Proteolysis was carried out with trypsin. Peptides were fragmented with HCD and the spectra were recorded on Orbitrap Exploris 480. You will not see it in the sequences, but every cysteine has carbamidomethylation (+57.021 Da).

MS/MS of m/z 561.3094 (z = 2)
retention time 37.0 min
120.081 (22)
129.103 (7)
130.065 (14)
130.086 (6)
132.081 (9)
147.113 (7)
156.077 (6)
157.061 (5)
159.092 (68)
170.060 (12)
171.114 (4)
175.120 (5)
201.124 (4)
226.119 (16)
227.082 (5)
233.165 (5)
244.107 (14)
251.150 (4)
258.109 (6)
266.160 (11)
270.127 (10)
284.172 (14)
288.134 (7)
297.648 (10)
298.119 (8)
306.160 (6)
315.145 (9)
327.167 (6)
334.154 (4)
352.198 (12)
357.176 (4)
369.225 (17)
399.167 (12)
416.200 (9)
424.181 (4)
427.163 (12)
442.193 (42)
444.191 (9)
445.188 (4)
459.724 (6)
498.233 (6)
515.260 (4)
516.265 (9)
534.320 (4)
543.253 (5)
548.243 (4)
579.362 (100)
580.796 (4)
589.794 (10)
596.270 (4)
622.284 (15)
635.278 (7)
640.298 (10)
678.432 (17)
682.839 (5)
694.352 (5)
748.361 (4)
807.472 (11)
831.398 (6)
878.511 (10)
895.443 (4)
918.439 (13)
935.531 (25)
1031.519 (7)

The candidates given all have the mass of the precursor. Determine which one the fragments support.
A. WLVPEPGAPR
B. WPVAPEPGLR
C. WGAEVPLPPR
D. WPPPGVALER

WGAEVPLPPR (C).

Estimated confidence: 99%
Fragment annotation: 159.092 W immonium, 175.120 y1+, 244.107 b2+, 258.109 internal GAE, 315.145 b3+, 352.198 y3-NH3+, 357.176 internal GAEV, 369.225 y3+, 444.191 b4+, 515.260 a5+, 543.253 b5+, 579.362 y5+, 678.432 y6+, 807.472 y7+, 878.511 y8+, 935.531 y9+